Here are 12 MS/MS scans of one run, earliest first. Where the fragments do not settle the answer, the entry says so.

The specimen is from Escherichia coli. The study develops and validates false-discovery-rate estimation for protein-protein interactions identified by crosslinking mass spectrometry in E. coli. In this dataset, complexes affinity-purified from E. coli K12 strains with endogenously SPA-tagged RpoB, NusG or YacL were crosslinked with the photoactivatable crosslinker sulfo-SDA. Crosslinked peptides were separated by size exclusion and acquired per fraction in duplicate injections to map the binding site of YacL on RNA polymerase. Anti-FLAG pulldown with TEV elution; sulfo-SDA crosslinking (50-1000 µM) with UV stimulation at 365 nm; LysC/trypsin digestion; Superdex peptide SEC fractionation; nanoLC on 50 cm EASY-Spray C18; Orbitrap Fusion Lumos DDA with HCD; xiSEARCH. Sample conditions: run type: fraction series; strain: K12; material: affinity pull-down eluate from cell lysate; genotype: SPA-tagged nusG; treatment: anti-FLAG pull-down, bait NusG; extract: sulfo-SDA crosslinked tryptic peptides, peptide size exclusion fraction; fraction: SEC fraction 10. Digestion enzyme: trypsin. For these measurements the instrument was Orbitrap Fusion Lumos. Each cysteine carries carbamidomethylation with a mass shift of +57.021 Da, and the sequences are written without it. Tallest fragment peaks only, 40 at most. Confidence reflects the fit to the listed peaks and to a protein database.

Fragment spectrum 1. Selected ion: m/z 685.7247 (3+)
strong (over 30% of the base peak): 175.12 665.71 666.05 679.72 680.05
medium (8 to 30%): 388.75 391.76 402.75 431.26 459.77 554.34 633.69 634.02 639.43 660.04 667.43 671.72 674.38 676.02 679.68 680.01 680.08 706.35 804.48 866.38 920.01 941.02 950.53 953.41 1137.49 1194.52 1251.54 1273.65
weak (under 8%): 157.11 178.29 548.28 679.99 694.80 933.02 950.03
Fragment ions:
- 157.11: y1-H2O
- 175.12: y1
- 391.76: y6++
- 554.34: y9++
- 633.69: y17+++
- 634.02: y17+++ isotope
- 679.72: p-H2O+++
- 680.05: p-NH3+++
- 941.02: b17++
- 950.03: y17++
- 950.53: y17++ isotope
- 1273.65: b12
Peptide call: RVGGSTYQVPVEVRPVRR
Posterior probability: 60%
Other contenders: something else (confidence 40%)

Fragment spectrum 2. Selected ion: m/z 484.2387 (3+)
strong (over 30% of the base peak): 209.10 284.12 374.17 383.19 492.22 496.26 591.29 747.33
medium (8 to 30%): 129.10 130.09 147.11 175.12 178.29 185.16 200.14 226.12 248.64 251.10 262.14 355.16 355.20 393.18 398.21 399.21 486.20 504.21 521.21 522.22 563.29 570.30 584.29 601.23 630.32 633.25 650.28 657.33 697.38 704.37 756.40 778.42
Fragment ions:
- 129.10: y1-H2O
- 130.09: y1-NH3
- 147.11: y1
- 209.10: b2
- 226.12: int PQ
- 262.14: y2
- 284.12: int PAD
- 355.16: int PQE
- 374.17: y6++
- 383.19: int PADV
- 393.18: y3
- 486.20: int PQEM
- 492.22: b5
- 504.21: y4-H2O
- 522.22: y4
- 563.29: a6
- 591.29: b6
- 601.23: int PQEMD
- 633.25: y5-NH3
- 650.28: y5
- 704.37: b7
- 747.33: y6
Peptide call: AHPADVLPQEMDK
Posterior probability: 99%
Molecular formula: C62H99N17O21S; Calculated monoisotopic mass: 1449.6922 Da; Precursor error: +1.4 ppm; Order not fixed by the main ion series: A1-H2, P3-D5

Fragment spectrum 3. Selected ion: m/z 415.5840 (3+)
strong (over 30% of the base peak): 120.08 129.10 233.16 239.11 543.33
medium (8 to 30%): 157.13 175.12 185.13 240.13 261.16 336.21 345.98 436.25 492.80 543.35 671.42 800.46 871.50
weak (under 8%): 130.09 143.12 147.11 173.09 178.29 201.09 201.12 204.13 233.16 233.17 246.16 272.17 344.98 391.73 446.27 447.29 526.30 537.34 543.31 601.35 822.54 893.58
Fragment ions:
- 120.08: imm F
- 157.13: int IA-CO
- 173.09: int AE-CO
- 175.12: y1
- 185.13: int IA
- 201.09: int AE
- 201.12: int SL
- 233.16: a2
- 246.16: y2
- 261.16: b2
- 272.17: y5++
- 336.21: y6++
- 391.73: b7-NH3++
- 436.25: y8++
- 446.27: y4
- 492.80: y9++
- 526.30: y5-NH3
- 543.33: y5
- 671.42: y6
- 800.46: y7
- 871.50: y8
Peptide call: LFIAEKPSLAR
Posterior probability: 99%
Molecular formula: C58H97N15O15; Calculated monoisotopic mass: 1243.7289 Da; Precursor error: +1.1 ppm; Order not fixed by the main ion series: L1-F2, S8-L9

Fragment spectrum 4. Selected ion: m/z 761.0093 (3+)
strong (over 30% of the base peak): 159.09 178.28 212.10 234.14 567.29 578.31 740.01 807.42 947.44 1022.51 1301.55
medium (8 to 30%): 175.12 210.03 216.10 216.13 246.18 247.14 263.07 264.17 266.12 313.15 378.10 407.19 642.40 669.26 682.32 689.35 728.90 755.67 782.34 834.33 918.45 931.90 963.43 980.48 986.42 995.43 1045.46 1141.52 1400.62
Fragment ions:
- 159.09: imm W
- 216.13: y2-H2O
- 234.14: y2
- 263.07: int DM(+15.99)
- 264.17: a2
- 266.12: int HQ
- 378.10: int DM(+15.99)D
- 407.19: b3
- 567.29: y4
- 669.26: b5
- 682.32: y5
- 782.34: b6
- 947.44: y7
- 963.43: y16-CH4SO++
- 980.48: b8
- 986.42: y16-H2O++
- 995.43: y16++
- 1141.52: y9
- 1301.55: y10
- 1400.62: y11
Peptide call: KYDM(+15.99)DLVVCGHHQDFWSK
Posterior probability: 99%
Molecular formula: C101H145N27O30S2; Calculated monoisotopic mass: 2280.0092 Da; Precursor error: -1.4 ppm; Order not fixed by the main ion series: K1-Y2, M4-D5, G10-H11, H12-Q13, F15-W16, S17-K18

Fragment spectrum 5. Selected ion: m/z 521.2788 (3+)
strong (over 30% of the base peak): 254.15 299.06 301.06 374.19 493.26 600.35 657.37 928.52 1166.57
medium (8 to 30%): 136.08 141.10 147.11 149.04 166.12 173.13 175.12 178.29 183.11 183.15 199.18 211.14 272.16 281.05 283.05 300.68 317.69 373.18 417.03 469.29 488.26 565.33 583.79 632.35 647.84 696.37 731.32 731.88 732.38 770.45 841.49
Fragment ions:
- 147.11: y1
- 488.26: y13+++
- 565.33: y5
- 583.79: y10++
- 647.84: y11++
- 696.37: y6
- 731.88: y13++
- 732.38: y13++ isotope
- 1166.57: y10
Peptide call: VPAKPVNCMGLTFK
Posterior probability: 90%
Molecular formula: C70H116N18O18S2; Calculated monoisotopic mass: 1560.8156 Da; Precursor error: -0.7 ppm; Order not fixed by the main ion series: P2-A3, P5-C8, G10-F13

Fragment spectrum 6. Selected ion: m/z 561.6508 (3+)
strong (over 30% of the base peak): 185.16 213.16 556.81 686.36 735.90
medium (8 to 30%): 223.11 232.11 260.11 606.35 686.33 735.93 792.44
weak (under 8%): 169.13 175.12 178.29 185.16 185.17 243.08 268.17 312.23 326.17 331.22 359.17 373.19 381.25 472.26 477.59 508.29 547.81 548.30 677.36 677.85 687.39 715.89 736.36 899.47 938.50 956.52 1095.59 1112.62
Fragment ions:
- 175.12: y1
- 185.16: a2
- 213.16: b2
- 232.11: int VC-CO
- 260.11: int VC
- 312.23: b3
- 331.22: y2
- 359.17: int VCV
- 373.19: int LVC
- 472.26: b4
- 508.29: y9++
- 547.81: y10-H2O++
- 548.30: y10-NH3++
- 556.81: y10++
- 606.35: y11++
- 677.36: y12-H2O++
- 677.85: y12-NH3++
- 686.36: y12++
- 687.39: y5
- 735.90: y13++
- 792.44: y14++
- 899.47: y8-NH3
- 1095.59: y10-NH3
- 1112.62: y10
Peptide call: VLVCVPVGATQVERR
Posterior probability: 99%
Molecular formula: C72H127N23O21S; Calculated monoisotopic mass: 1681.9298 Da; Precursor error: +0.5 ppm; Order not fixed by the main ion series: V7-T10, Q11-E13

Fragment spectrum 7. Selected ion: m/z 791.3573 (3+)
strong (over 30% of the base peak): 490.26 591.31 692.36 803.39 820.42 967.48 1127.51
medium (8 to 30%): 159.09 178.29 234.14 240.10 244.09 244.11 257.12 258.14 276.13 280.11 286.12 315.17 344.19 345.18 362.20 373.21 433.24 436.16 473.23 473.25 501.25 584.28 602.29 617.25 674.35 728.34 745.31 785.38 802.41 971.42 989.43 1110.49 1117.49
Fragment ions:
- 159.09: imm W
- 234.14: y2
- 244.09: int GGE
- 244.11: int GW
- 257.12: int QQ
- 258.14: b3
- 276.13: int FQ
- 315.17: b4
- 344.19: y3-H2O
- 345.18: y3-NH3
- 362.20: y3
- 433.24: y4
- 436.16: int QCF
- 473.23: y5-NH3
- 473.25: a5
- 490.26: y5
- 501.25: b5
- 584.28: b6-H2O
- 591.31: y6
- 602.29: b6
- 674.35: y7-H2O
- 692.36: y7
- 728.34: b8-H2O
- 802.41: y8-H2O
- 803.39: y8-NH3
- 820.42: y8
- 967.48: y9
- 971.42: b11-H2O
- 989.43: b11
- 1110.49: y10-NH3
- 1117.49: b12
- 1127.51: y10
Peptide call: SGIGWTGSGGEQQCFQTTGAQSK
Posterior probability: 99%
Molecular formula: C98H150N30O37S; Calculated monoisotopic mass: 2371.0499 Da; Precursor error: +0.1 ppm; Order not fixed by the main ion series: S1-I3, G7-E11, S22-K23

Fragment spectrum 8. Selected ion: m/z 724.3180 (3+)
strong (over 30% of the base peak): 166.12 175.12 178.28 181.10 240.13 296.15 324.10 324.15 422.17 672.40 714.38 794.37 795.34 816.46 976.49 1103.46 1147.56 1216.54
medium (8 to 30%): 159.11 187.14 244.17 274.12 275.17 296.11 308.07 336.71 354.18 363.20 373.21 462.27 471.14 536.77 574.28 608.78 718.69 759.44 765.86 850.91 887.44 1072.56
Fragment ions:
- 296.11: a2
- 324.10: b2
- 422.17: y3
- 471.14: b3
- 608.78: y10++
- 765.86: y14++
- 794.37: y15++
- 795.34: y6
- 850.91: y16++
- 1103.46: y9
- 1216.54: y10
Peptide call: YCM(+15.99)IGGASVINGHMEICDK
Posterior probability: 90%
Molecular formula: C89H143N25O30S4; Calculated monoisotopic mass: 2169.9316 Da; Precursor error: +0.3 ppm; Order not fixed by the main ion series: Y1-C2, G6-V9, N11-H13, M14-I16, C17-K19

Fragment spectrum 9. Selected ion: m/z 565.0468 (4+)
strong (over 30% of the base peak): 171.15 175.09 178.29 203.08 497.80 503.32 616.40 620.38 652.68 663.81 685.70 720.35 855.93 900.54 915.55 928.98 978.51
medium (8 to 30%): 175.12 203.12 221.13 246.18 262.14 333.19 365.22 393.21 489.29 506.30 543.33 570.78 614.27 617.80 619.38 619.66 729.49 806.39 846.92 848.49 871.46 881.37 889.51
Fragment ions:
- 175.09: a2
- 203.08: b2
- 246.18: y2
- 503.32: y5
- 616.40: y6
- 619.66: y16+++
- 652.68: y17+++
- 685.70: y18+++
- 729.49: y7
- 871.46: y15++
- 915.55: y9
- 928.98: y16++
- 978.51: y17++
Peptide call: AMVVDQFREHEGEIITGVVK
Posterior probability: 90%
Molecular formula: C99H161N27O31S; Calculated monoisotopic mass: 2256.1573 Da; Precursor error: +0.4 ppm; Order not fixed by the main ion series: A1-M2, Q6-E11, G12-E13, T16-V18, V19-K20

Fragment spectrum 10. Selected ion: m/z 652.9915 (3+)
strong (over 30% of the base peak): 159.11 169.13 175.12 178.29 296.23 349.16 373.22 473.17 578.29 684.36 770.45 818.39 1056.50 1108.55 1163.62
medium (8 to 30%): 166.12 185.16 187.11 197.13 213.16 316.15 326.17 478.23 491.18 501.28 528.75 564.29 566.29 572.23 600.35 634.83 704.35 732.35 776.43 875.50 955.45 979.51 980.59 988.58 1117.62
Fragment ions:
- 175.12: y1
- 473.17: b4-H2O
- 478.23: y8++
- 491.18: b4
- 528.75: y9++
- 572.23: b5-H2O
- 578.29: y10++
- 634.83: y11++
- 684.36: y12++
- 704.35: y6
- 818.39: y7
- 955.45: y8
- 1056.50: y9
Peptide call: (-17.03)-QDYTVVIVTHNMQQAAR
Posterior probability: 99%
Molecular formula: C84H133N25O27S; Calculated monoisotopic mass: 1955.9523 Da; Precursor error: +0.2 ppm; Order not fixed by the main ion series: Q1-T4, M12-A16

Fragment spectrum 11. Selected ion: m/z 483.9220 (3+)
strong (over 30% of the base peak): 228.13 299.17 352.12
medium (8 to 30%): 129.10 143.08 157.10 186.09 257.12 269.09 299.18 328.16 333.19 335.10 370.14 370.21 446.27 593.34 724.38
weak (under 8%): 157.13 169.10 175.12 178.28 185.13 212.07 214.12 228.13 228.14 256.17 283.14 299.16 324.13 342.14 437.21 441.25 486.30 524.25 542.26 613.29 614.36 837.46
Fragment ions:
- 175.12: y1
- 333.19: y3
- 446.27: y4
- 524.25: b5-H2O
- 542.26: b5
- 593.34: y5
- 613.29: b6
- 724.38: y6
- 837.46: y7
Peptide call: EQANVALMFLTGR
Posterior probability: 90%
Molecular formula: C63H104N18O19S; Calculated monoisotopic mass: 1448.7446 Da; Precursor error: -0.3 ppm; Order not fixed by the main ion series: E1-V5, T11-G12

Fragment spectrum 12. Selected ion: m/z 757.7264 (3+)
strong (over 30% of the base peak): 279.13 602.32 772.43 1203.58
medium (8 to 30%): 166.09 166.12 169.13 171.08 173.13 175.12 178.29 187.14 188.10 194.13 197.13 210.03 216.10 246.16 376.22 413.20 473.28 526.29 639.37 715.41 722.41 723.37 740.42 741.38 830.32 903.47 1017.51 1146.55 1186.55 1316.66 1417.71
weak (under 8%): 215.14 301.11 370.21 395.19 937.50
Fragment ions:
- 169.13: int PV-CO
- 175.12: y1
- 187.14: int IT-CO
- 188.10: a2
- 197.13: int PV
- 215.14: int IT
- 216.10: b2
- 246.16: y2
- 301.11: int GEN
- 395.19: b4-NH3
- 413.20: int PVSE
- 473.28: y4
- 526.29: int PVSEL
- 602.32: y5
- 639.37: int PVSELI
- 715.41: y6
- 723.37: b7-H2O
- 741.38: b7
- 772.43: y7
- 903.47: y8
- 937.50: b9-H2O
- 1017.51: y9
- 1146.55: y10
- 1186.55: y11-NH3
- 1203.58: y11
- 1316.66: y12
- 1417.71: y13
Peptide call: NTPVSELITLGENMGLENLAR
Posterior probability: 99%
Molecular formula: C96H163N27O34S; Calculated monoisotopic mass: 2270.1576 Da; Precursor error: -0.1 ppm; Order not fixed by the main ion series: N1-T2, P3-L7, N18-L19